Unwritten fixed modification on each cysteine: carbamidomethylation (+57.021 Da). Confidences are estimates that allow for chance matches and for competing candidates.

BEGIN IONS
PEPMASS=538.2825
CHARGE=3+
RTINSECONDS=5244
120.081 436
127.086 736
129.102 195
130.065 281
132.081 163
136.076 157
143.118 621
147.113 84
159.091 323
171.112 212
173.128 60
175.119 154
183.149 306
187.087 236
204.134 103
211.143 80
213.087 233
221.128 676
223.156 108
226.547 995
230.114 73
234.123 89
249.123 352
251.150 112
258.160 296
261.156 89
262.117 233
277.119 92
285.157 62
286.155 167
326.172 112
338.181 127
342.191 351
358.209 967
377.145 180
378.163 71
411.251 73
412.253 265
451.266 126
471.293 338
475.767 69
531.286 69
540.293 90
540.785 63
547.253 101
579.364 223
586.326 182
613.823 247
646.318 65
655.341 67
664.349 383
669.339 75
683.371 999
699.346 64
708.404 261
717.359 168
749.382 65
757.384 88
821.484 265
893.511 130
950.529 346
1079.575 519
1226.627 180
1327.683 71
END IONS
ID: VWTFEELEKLYR (0.99)
Calculated mass: 1611.8297 Da
Mass error: -2.5 ppm
Bonds covered: 11 of 11
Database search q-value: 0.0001
Protein match: cysteine-S-conjugate beta-lyase (Ferpe_0257, H9UA60)
Position in protein: 181-192
Precursor neutral mass: 1611.826 Da
Order not shown by the fragments: none
Identified fragments: 175.119 y(1), 338.181 y(2), 451.266 y(3), 579.364 y(4), 708.404 y(5), 821.484 y(6), 411.251 y(6)^2, 950.529 y(7), 475.767 y(7)^2, 1079.575 y(8), 540.293 y(8)^2, 1226.627 y(9), 613.823 y(9)^2, 1327.683 y(10), 664.349 y(10)^2, 757.384 y(11)^2, 286.155 b(2), 531.286 y(8)-18^2, 655.341 y(10)-18^2, 258.160 a(2), 378.163 internal TFE, 120.081 Imm-F, 136.076 Imm-Y, 159.091 Imm-W

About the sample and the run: The sample derives from Fervidobacterium pennivorans DSM 9078. Experimental condition: strain: DSM 9078; genome: CP003260. The digest was prepared with trypsin. Data were collected on Orbitrap Exploris 480.